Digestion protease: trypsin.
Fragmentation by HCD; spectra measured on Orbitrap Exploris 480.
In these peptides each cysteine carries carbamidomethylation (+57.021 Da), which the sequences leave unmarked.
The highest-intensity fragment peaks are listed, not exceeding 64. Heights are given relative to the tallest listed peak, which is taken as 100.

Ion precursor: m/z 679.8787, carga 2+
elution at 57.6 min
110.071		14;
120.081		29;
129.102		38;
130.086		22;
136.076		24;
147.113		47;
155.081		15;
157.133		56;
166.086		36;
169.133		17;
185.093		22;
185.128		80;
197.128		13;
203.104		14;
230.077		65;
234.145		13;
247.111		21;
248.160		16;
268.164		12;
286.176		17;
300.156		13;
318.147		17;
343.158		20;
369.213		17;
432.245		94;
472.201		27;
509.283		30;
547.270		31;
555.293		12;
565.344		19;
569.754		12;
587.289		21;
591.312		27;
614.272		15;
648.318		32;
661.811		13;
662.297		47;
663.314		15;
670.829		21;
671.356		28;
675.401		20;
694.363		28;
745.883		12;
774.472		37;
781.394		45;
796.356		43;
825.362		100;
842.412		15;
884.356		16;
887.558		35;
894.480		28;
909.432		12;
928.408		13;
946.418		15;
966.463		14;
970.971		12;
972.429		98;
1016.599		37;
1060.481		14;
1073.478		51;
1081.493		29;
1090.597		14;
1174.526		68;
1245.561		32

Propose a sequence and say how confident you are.
#1 DNLEIVKEGITK, 99%

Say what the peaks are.
  147.113 y1
  248.160 y2
  675.401 y6
  774.472 y7
  887.558 y8
  1016.599 y9
  565.344 y10++
  230.077 b2
  343.158 b3
  472.201 b4
  129.102 y1-H2O
  130.086 y1-NH3
Further peaks fit a co-eluting peptide: IATTFYDDPTSK (2+), giving b2 185.128, y2 234.145, b3 286.176, y4 432.245, y5 547.270, y6 662.297, y7 825.362, y8 972.429, y9 1073.478, y10 1174.526, y11 1245.561